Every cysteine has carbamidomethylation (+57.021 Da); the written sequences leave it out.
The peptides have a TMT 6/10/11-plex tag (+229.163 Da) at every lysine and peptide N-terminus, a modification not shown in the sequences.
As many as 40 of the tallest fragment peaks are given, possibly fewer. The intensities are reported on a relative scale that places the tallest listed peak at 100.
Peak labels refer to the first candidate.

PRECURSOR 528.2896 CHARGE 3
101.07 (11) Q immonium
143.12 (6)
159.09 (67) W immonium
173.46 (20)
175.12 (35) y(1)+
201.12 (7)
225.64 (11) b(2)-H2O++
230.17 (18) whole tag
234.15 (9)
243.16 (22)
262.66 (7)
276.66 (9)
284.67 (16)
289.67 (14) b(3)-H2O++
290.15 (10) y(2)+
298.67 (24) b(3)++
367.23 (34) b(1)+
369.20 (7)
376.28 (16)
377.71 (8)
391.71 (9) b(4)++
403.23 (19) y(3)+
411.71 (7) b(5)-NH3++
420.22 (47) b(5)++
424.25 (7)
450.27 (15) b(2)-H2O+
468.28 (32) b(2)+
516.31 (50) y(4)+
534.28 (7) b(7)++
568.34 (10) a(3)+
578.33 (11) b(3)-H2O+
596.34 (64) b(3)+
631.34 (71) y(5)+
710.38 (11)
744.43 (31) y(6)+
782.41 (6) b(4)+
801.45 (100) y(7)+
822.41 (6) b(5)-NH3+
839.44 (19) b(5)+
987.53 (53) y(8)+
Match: HTQWGLDLLDR, probability 99%
PTMs: only the fixed ones; Molecular formula: C68[13C]4H112N19[15N]O20; Error: +0.2 ppm; Share of listed intensity explained: 84%; Species: Homo sapiens; Neutral mass: 1581.847 Da; Order not shown by the fragments: none

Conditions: The sample was taken from Homo sapiens. Experimental condition: material: sperm from semen; clinical group: normal. Protease: trypsin. The instrument in this experiment was Orbitrap Fusion; ions were fragmented by HCD.